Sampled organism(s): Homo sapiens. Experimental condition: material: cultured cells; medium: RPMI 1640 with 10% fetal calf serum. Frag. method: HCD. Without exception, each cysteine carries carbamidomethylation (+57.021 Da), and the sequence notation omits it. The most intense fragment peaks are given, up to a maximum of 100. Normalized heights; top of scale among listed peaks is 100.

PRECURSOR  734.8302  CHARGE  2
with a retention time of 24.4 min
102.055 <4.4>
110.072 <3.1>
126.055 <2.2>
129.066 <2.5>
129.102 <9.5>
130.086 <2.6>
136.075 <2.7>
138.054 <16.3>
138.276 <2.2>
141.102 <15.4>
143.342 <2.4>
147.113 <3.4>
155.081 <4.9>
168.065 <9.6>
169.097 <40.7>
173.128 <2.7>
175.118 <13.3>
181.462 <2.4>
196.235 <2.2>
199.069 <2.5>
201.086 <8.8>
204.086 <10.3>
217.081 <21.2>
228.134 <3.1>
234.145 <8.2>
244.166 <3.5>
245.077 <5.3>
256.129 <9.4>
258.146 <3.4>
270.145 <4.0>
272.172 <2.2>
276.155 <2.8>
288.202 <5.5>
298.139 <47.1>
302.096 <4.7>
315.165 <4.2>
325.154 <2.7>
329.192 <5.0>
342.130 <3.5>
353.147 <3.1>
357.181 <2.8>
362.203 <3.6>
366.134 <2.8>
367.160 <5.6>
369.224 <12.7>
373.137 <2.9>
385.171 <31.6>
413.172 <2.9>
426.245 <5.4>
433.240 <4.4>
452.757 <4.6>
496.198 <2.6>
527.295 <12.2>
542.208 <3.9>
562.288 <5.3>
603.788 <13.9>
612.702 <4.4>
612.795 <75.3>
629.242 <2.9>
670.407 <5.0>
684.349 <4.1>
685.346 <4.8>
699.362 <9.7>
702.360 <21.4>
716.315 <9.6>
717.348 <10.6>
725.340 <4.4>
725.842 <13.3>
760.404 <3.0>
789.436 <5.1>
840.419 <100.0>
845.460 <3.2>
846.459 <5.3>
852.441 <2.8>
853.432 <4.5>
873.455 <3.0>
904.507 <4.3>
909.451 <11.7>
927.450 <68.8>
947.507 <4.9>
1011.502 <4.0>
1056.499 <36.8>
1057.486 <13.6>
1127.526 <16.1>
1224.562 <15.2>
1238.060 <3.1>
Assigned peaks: 175.118 is y1, 272.172 is y2, 329.192 is y3, 426.245 is y4, 527.295 is y5, 840.419 is y8, 927.450 is y9, 1056.499 is y10, 1127.526 is y11, 1224.562 is y12, 612.795 is y12 2+, 245.077 is b2, 342.130 is b3, 413.172 is b4, 542.208 is b5, 629.242 is b6, 909.451 is y9-H2O, 603.788 is y12-H2O 2+, 217.081 is a2, 385.171 is a4, 141.102 is internal PA-CO, 169.097 is internal PA, 201.086 is internal AE, 298.139 is internal EPA, 102.055 is immonium E
Ranking:
1. DEPAESPSETPGPR	high, 99%
PTMs: none
Chemical formula: C60H93N17O26
Mass error: -1.3 ppm
Explained intensity: 63%
Cleavages seen: 10 of 13
From protein: Opioid growth factor receptor (OGFR, Q9NZT2)
Species: Homo sapiens
Order not fixed by the main ion series: D1-E2, P7-E9
Probable second peptide in the scan: PGTNSTGPAPM(ox)APPR (2+, m/z 733.86): 155.081 is b2, 256.129 is b3, 369.224 is y3, 684.349 is y6, 852.441 is y8